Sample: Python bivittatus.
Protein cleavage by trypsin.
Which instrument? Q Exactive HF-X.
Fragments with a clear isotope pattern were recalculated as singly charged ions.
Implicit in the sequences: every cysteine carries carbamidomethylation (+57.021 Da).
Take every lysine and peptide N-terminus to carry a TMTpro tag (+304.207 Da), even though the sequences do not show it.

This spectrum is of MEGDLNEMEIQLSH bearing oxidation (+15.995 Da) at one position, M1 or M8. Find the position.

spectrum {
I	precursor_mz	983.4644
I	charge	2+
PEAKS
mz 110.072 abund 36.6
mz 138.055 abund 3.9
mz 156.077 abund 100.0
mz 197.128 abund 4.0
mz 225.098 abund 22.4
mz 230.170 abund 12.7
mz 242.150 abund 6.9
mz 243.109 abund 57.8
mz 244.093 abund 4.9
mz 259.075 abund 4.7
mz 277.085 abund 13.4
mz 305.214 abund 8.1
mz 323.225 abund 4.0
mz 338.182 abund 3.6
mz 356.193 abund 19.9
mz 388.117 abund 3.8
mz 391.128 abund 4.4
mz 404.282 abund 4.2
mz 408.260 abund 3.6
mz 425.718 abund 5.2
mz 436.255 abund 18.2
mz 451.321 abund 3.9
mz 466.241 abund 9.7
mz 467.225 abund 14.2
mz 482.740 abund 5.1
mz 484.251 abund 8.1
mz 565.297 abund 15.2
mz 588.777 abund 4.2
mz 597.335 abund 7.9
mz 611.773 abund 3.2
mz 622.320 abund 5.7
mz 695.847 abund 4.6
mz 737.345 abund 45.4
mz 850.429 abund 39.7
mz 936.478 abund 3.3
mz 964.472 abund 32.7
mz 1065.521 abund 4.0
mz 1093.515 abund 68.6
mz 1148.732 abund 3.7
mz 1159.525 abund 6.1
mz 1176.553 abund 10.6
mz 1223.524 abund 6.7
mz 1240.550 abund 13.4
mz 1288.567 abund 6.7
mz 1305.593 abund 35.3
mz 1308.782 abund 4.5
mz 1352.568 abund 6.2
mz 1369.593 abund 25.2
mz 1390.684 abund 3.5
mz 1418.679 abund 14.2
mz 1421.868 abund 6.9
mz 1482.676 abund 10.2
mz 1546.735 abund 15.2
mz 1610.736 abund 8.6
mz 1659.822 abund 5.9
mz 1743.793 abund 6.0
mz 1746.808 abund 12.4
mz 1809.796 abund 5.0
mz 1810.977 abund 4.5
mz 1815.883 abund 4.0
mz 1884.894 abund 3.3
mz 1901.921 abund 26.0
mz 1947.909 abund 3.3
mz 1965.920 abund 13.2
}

ion(s): b4 at 737.345, b5 at 850.429 and b7 at 1093.515 | fits: M8 | does not fit: M1. The modified site is M8, giving MEGDLNEM[+15.9949]EIQLSH.

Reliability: secure, 99%
Fragment matches: 110.072 -> H immonium | 156.077 -> y1 | 225.098 -> y2-H2O | 242.150 -> int(IQ) | 243.109 -> y2 | 244.093 -> int(NE) | 259.075 -> int(EM[+15.9949]-H2O) | 277.085 -> int(EM[+15.9949]) | 305.214 -> intact tag | 338.182 -> y3-H2O | 356.193 -> y3 | 391.128 -> int(NEM[+15.9949]) | 408.260 -> a1 | 436.255 -> b1 | 466.241 -> y4-H2O | 467.225 -> y4-NH3 | 484.251 -> y4 | 565.297 -> b2 | 597.335 -> y5 | 622.320 -> b3 | 737.345 -> b4 | 850.429 -> b5 | 936.478 -> a6 | 964.472 -> b6 | 1065.521 -> a7 | 1093.515 -> b7 | 1176.553 -> b8-CH4SO | 1223.524 -> b8-NH3 | 1240.550 -> b8 | 1305.593 -> b9-CH4SO | 1352.568 -> b9-NH3 | 1369.593 -> b9 | 1418.679 -> b10-CH4SO | 1482.676 -> b10 | 1546.735 -> b11-CH4SO | 1610.736 -> b11 | 1659.822 -> b12-CH4SO | 1965.920 -> precursor